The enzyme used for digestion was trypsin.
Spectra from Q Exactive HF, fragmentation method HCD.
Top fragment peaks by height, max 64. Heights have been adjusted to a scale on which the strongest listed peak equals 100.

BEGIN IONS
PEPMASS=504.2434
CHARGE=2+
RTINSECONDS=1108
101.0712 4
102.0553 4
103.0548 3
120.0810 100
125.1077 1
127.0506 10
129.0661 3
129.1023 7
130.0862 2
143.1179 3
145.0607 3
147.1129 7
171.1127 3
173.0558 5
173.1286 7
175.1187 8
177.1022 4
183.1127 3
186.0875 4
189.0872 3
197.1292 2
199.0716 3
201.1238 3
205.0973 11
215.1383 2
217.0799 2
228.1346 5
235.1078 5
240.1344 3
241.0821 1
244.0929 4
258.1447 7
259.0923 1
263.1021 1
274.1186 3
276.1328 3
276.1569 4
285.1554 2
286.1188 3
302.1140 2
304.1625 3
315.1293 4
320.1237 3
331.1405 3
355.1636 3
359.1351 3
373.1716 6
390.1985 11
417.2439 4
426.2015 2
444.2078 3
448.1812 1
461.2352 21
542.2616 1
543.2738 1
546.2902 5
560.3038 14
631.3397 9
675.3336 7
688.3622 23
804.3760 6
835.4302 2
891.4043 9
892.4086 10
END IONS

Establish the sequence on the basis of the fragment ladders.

The precursor ion (m/z 504.2434, charge 2+) has a neutral mass of 1006.472 Da.

Reading from the C-terminal end, the y series starts at water plus a proton (19.018):
y1 147.1129: +128.0951 = K
y2 276.1569: +129.0440 = E
y3 390.1985: +114.0416 = N
y4 461.2352: +71.0367 = A
y5 560.3038: +99.0686 = V
y6 631.3397: +71.0359 = A
y7 688.3622: +57.0225 = G
y8 835.4302: +147.0680 = F
Beyond the last y ion, up to the whole peptide (MH+): 172.05 = possibly D + G (order not shown)

Stepping through the b ions from the N-terminus, beginning from a proton (1.007):
b2 173.0558: +172.0485 = possibly D + G (order not shown)
b3 320.1237: +147.0679 = F
b? 448.1812: +128.0575 = possibly Q, or A + G (order not shown)

These steps get as far as <172.0485>FGAVANEK, leaving the gaps open.

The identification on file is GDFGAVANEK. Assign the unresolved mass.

Gap 172.0485 -> GD (172.048)
Its calculated mass is 1006.472 Da, and the precursor gives 1006.472.

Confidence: confident, 99%
Annotated peaks:
- 120.0810: imm F
- 688.3622: y7
- 461.2352: y4
- 560.3038: y5
- 205.0973: FG internal
- 390.1985: y3
- 631.3397: y6
- 129.1023: y1-H2O
- 147.1129: y1
- 258.1447: y2-H2O
- 373.1716: y3-NH3
- 228.1346: GAV internal
- 235.1078: DF-CO internal
- 173.0558: b2
- 244.0929: NE internal
- 102.0553: imm E
- 101.0712: GA-CO internal
- 315.1293: ANE internal
- 186.0875: AN internal
- 276.1569: y2
- 177.1022: FG-CO internal
- 276.1328: FGA internal
- 171.1127: AV internal
- 145.0607: a2
- 359.1351: b4-H2O
- 320.1237: b3
- 143.1179: AV-CO internal
- 444.2078: y4-NH3
- 129.0661: GA internal
- 285.1554: VAN internal
- 130.0862: y1-NH3
- 835.4302: y8
- 302.1140: b3-H2O
- 448.1812: b5
- 263.1021: DF internal
- 543.2738: y5-NH3